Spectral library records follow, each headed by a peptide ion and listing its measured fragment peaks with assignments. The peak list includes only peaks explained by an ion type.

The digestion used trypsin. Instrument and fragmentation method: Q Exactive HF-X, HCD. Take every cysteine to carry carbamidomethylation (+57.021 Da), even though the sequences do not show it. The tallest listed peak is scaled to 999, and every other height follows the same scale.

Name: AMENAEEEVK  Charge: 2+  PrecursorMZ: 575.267
1. m/z: 129.104 Int.: 617 <y(1)-H2O>
2. m/z: 130.089 Int.: 192 <y(1)-NH3>
3. m/z: 147.115 Int.: 343 <y(1)>
4. m/z: 175.093 Int.: 999 <a(2)>
5. m/z: 203.088 Int.: 406 <b(2)>
6. m/z: 504.274 Int.: 197 <y(4)>
7. m/z: 704.358 Int.: 199 <y(6)>
8. m/z: 818.399 Int.: 383 <y(7)>
9. m/z: 947.447 Int.: 648 <y(8)>
Conf.: almost certain, 99%

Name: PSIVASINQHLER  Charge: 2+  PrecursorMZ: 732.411
1. m/z: 167.084 Int.: 264 <b(2)-H2O>
2. m/z: 175.121 Int.: 170 <y(1)>
3. m/z: 185.094 Int.: 550 <b(2)>
4. m/z: 280.169 Int.: 456 <b(3)-H2O>
5. m/z: 298.180 Int.: 636 <b(3)>
6. m/z: 369.257 Int.: 210 <a(4)>
7. m/z: 397.249 Int.: 224 <b(4)>
8. m/z: 796.416 Int.: 330 <y(6)>
9. m/z: 909.504 Int.: 202 <y(7)>
10. m/z: 996.534 Int.: 673 <y(8)>
11. m/z: 1067.570 Int.: 999 <y(9)>
12. m/z: 1166.642 Int.: 528 <y(10)>
Conf.: almost certain, 99%

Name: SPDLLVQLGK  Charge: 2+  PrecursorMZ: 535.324
1. m/z: 129.104 Int.: 705 <y(1)-H2O>
2. m/z: 130.088 Int.: 190 <y(1)-NH3>
3. m/z: 147.115 Int.: 387 <y(1)>
4. m/z: 157.099 Int.: 887 <a(2)>
5. m/z: 185.094 Int.: 701 <b(2)>
6. m/z: 204.137 Int.: 417 <y(2)>
7. m/z: 282.113 Int.: 177 <b(3)-H2O>
8. m/z: 300.123 Int.: 999 <b(3)>
9. m/z: 317.222 Int.: 475 <y(3)>
10. m/z: 326.176 Int.: 226 <PDL internal>
11. m/z: 341.223 Int.: 226 <LVQ internal>
12. m/z: 385.214 Int.: 318 <a(4)>
13. m/z: 413.209 Int.: 302 <b(4)>
14. m/z: 428.257 Int.: 203 <y(4)-NH3>
15. m/z: 445.283 Int.: 346 <y(4)>
16. m/z: 491.806 Int.: 620 <y(9) 2+>
17. m/z: 544.352 Int.: 837 <y(5)>
18. m/z: 657.438 Int.: 846 <y(6)>
19. m/z: 770.524 Int.: 421 <y(7)>
20. m/z: 885.552 Int.: 685 <y(8)>
Conf.: almost certain, 99%